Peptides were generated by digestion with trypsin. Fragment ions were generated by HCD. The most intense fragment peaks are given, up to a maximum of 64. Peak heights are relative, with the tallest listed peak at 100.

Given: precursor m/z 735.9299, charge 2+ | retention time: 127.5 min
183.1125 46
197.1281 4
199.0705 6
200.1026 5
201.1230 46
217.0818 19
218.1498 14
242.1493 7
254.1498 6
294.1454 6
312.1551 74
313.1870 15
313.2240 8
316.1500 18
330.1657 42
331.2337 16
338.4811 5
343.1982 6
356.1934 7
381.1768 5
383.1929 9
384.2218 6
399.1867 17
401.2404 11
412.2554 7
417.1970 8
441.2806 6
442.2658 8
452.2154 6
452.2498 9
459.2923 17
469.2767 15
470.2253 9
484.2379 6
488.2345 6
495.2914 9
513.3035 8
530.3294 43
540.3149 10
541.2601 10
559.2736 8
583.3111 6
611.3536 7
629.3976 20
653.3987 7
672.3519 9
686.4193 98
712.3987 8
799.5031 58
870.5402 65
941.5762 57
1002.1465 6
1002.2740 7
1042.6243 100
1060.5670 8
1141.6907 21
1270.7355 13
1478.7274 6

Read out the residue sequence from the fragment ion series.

With a charge of 2+, the precursor at m/z 735.9299 amounts to 1469.845 Da as a neutral molecule.

y ions in order from the C-terminus, measured from water plus a proton (19.018):
y2 218.1498: +199.1320 = possibly A + K (order not shown)
y3 331.2337: +113.0839 = L/I
y4 459.2923: +128.0586 = Q
y5 530.3294: +71.0371 = A
y6 629.3976: +99.0682 = V
y7 686.4193: +57.0217 = G
y8 799.5031: +113.0838 = L/I
y9 870.5402: +71.0371 = A
y10 941.5762: +71.0360 = A
y11 1042.6243: +101.0481 = T
y12 1141.6907: +99.0664 = V
y13 1270.7355: +129.0448 = E
Last y ion to MH+: 200.12 = possibly L/I + S, or T + V (order not shown)

For the b series, read from the N-terminus and start from a proton (1.007):
b2 201.1230: +200.1157 = possibly L/I + S, or T + V (order not shown)
b3 330.1657: +129.0427 = E
b 672.3519: +342.1862 = possibly R + W (order not shown)

Putting the steps together: [gap 200.1157]EVTAALGVAQL[gap 199.1320]. This is not a full sequence. Leu and Ile weigh the same, so both are written L.

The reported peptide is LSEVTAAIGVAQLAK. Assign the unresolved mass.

200.1157 = LS (calculated 200.116)
199.1320 = AK (calculated 199.132)
The peptide's calculated mass is 1469.845 Da.

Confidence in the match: secure, 99%
Peak assignments: 183.1125 = b(2)-H2O+ | 199.0705 = internal SE-H2O | 200.1026 = internal AQ | 201.1230 = b(2)+ | 217.0818 = internal SE | 218.1498 = y(2)+ | 242.1493 = internal QL | 312.1551 = b(3)-H2O+ | 313.1870 = internal AQL | 313.2240 = y(3)-H2O+ | 316.1500 = internal SEV | 330.1657 = b(3)+ | 331.2337 = y(3)+ | 343.1982 = internal VTAA | 356.1934 = internal GVAQ | 384.2218 = internal AQLA | 412.2554 = internal VAQL | 417.1970 = internal SEVT | 441.2806 = y(4)-H2O+ | 442.2658 = y(4)-NH3+ | 459.2923 = y(4)+ | 513.3035 = y(5)-NH3+ | 530.3294 = y(5)+ | 583.3111 = b(6)-H2O+ | 629.3976 = y(6)+ | 672.3519 = b(7)+ | 686.4193 = y(7)+ | 799.5031 = y(8)+ | 870.5402 = y(9)+ | 941.5762 = y(10)+ | 1042.6243 = y(11)+ | 1141.6907 = y(12)+ | 1270.7355 = y(13)+